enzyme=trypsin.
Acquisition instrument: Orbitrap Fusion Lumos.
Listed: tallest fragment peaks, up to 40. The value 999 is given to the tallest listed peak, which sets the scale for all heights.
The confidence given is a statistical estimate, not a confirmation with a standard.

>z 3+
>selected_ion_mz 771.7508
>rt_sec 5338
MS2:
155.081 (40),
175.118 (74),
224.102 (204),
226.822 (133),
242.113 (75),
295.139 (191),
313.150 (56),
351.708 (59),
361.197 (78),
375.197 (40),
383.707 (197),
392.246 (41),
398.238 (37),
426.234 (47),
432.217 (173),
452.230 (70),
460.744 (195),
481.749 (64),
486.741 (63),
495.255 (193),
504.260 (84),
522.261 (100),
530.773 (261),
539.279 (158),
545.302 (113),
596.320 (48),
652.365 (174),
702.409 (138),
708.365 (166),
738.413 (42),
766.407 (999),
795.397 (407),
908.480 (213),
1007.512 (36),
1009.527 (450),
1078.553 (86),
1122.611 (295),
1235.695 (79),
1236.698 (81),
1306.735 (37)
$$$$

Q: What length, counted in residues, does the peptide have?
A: 19 residues in total.

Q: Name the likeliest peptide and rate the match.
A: (+304.21)-SM(+15.99)LNPGSALLTLSYLGAER
Probability: 99%

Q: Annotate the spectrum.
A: y1 = 175.118 | y3 = 375.197 | y4 = 432.217 | y5 = 545.302 | y6 = 708.365 | y7 = 795.397 | y8 = 908.480 | y9 = 1009.527 | y10 = 1122.611 | y11 = 1235.695 | y12 = 1306.735 | b1 = 392.246 | b2 = 539.279 | b3 = 652.365 | b4 = 766.407 | b7 = 1007.512 | b8 = 1078.553 | b4-CH4SO = 702.409 | a4 = 738.413 | internal PG = 155.081 | internal PGS-H2O = 224.102 | internal PGS = 242.113 | internal PGSA = 313.150 | internal PGSAL = 426.234 | y11 13C = 1236.698

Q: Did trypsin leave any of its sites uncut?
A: The peptide contains none.

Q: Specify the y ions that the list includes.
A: y1, y3, y4, y5, y6, y7, y8, y9, y10, y11 and y12.